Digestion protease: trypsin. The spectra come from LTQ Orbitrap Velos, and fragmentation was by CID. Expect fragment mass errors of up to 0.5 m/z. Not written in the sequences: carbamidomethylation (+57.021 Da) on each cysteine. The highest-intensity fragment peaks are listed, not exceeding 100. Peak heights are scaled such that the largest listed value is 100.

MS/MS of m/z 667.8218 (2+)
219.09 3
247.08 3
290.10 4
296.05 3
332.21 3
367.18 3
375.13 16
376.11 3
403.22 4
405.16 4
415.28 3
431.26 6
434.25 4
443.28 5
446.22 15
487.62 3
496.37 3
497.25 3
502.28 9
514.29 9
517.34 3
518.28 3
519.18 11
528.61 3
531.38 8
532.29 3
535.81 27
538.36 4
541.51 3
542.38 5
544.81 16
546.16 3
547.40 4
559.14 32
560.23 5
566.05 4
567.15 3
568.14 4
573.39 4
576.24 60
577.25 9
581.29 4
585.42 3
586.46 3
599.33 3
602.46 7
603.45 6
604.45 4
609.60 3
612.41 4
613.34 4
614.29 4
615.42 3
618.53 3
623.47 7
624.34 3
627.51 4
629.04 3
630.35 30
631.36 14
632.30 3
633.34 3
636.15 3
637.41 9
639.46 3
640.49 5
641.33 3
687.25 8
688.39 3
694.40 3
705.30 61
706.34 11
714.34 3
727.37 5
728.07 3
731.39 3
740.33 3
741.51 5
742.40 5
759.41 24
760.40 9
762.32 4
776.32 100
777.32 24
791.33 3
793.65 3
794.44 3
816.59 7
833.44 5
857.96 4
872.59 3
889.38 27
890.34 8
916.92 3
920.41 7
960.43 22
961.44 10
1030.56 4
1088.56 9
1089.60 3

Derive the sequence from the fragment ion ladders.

Precursor m/z = 667.8218, charge = 2+, neutral mass = 1333.629 Da.

Beginning at water plus a proton (19.018), read the y ions from the C-terminus:
y2 290.10: +271.08 = a gap (could be D + R, in either order)
y3 405.16: +115.06 = D
y4 519.18: +114.02 = N
y5 576.24: +57.06 = G
y6 705.30: +129.06 = E
y7 776.32: +71.02 = A
y8 889.38: +113.06 = L/I
y9 960.43: +71.05 = A
y10 1088.56: +128.13 = K/Q
Taking the last y ion from MH+ leaves 246.08 = a gap (could be D + M, or F + V, or M(+15.99) + V, in either order)

b-ion ladder, read starting at the N-terminus, from a single proton (1.007):
b2 247.08: +246.07 = a gap (could be D + M, or F + V, or M(+15.99) + V, in either order)
b3 375.13: +128.05 = K/Q
b4 446.22: +71.09 = A
b6 630.35: +184.13 = a gap (could be A + L/I, or P + S, in either order)
b7 759.41: +129.06 = E

That gives {246.07}(K/Q)ALAEGND{271.08}; these steps do not settle the rest. Each L may be isoleucine.

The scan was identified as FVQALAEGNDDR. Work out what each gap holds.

FV weighs 246.137, for the gap of 246.07.
DR weighs 271.128, for the gap of 271.08.
Peptide mass: 1333.626 Da (calculated).

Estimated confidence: confident, 99%
Ions assigned:
a2 219.09
b2 247.08
y2 290.10
b3 375.13
b3 isotope 376.11
y3 405.16
b4 446.22
y4 519.18
a5 531.38
y10-H2O 2+ 535.81
b5-NH3 542.38
y10 2+ 544.81
b5 or y5-NH3 559.14
y5 576.24
y5 isotope 577.25
b6-H2O 612.41
b6-NH3 613.34
b6 630.35
b6 isotope 631.36
y6-H2O 687.25
y6-H2O isotope 688.39
y6 705.30
y6 isotope 706.34
b7 759.41
b7 isotope 760.40
y7 776.32
y7 isotope 777.32
y8 889.38
y8 isotope 890.34
y9 960.43
y9 isotope 961.44
y10 1088.56
y10 isotope 1089.60